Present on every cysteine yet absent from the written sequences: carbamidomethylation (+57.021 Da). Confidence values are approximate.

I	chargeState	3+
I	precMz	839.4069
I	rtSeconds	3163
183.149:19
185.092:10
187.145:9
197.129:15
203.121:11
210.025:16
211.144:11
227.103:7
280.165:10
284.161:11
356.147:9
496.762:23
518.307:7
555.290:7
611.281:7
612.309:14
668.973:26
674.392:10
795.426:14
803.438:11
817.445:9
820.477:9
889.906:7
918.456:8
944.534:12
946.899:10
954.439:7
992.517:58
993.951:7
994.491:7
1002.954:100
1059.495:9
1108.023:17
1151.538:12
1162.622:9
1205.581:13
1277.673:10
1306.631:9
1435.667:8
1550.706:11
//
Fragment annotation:
- int PL-CO, 183.149
- int SP, 185.092
- a2, 187.145
- b2-H2O, 197.129
- int PL, 211.144
- int PE, 227.103
- b3-H2O, 284.161
- int PEE, 356.147
- y4, 518.307
- y6, 674.392
- y7, 803.438
- y16^2, 889.906
- y8, 918.456
- y17^2, 954.439
- y18-H2O^2, 993.951
- y18^2, 1002.954
- y19^2, 1059.495
- y20^2, 1108.023
- y21^2, 1151.538
- y11, 1205.581
- y12, 1306.631
- y13, 1435.667
- y14, 1550.706
Best hit: LTSPLPEEVDETSAEDEGVSQRK
Match confidence: 0.99
Other possibilities: none close
Calculated monoisotopic mass: 2515.1926 Da
Precursor error: +2.5 ppm
Explained intensity: 57%
Cleavages seen: 14 of 22
Protein match: Chloride intracellular channel protein 1 (CLIC1, O00299)
Location: 144-166
Taxon: Homo sapiens
Observed mass: 2515.199 Da
Stretches of unproven order: L1-T2, E8-V9, S13-E15, G18-V19, S20-K23

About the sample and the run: Sample organism: Homo sapiens. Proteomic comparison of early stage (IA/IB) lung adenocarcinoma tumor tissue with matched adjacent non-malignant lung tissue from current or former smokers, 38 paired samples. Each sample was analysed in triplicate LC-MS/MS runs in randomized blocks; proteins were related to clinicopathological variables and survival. Experimental condition: material: lung tissue; clinical group: lung adenocarcinoma tumor; method: nanoLC-MS/MS, Q Exactive Plus, data-dependent, label-free. Peptides were fragmented with HCD.